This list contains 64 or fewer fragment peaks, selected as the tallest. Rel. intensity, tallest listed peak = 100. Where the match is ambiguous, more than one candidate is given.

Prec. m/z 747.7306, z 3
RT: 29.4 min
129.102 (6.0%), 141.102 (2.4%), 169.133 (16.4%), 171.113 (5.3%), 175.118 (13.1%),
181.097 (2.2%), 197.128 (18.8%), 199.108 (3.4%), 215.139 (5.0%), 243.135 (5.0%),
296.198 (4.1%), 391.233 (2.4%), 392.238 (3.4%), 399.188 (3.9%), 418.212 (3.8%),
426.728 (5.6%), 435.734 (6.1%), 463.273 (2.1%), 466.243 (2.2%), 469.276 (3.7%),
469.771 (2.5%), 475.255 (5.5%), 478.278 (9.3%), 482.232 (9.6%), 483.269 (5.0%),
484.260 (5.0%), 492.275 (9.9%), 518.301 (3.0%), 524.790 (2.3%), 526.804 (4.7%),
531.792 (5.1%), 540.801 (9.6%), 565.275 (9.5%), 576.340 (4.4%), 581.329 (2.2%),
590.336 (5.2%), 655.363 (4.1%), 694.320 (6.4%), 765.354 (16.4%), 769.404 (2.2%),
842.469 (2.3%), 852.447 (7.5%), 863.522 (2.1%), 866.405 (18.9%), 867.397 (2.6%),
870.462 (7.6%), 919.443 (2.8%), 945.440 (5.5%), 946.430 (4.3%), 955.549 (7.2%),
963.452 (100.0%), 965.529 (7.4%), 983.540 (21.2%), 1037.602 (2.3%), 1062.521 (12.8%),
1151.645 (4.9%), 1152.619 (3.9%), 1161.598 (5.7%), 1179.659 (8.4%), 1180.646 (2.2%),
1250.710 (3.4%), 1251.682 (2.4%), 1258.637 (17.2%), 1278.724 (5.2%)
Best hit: KFGK(+57.02)HGGTIPVVPTAEFQDR
Conf.: 0.60
Competing matches: KFGKH(+57.02)GGTIPVVPTAEFQDR (confidence 0.05); none of these (confidence 0.35)
Interpreted peaks for the first candidate: internal PV-CO at 169.133; internal PT-CO at 171.113; y1 at 175.118; internal PT-H2O at 181.097; internal PV at 197.128; internal PT at 199.108; internal TI at 215.139; internal PVV at 296.198; internal PTAE at 399.188; y3 at 418.212; b8-H2O++ at 426.728; b8++ at 435.734; y8++ at 482.232; b9-H2O++ at 483.269; b9++ at 492.275; b4 at 518.301; b10-H2O++ at 531.792; b10++ at 540.801; y4 at 565.275; b11-H2O++ at 581.329; b11++ at 590.336; b5 at 655.363; y5 at 694.320; y6 at 765.354; b7 at 769.404; a8 at 842.469; b8-H2O at 852.447; y7 at 866.405; b8 at 870.462; y8-H2O at 945.440; y8-NH3 at 946.430; a9 at 955.549; y8 at 963.452; b9-H2O at 965.529; b9 at 983.540; y9 at 1062.521; y10 at 1161.598; b11 at 1179.659; y11 at 1258.637; b12 at 1278.724

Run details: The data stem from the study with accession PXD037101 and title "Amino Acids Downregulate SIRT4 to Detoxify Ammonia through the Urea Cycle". Sample organism: Mus musculus. Protease: trypsin. Setup: Orbitrap Fusion Lumos, HCD.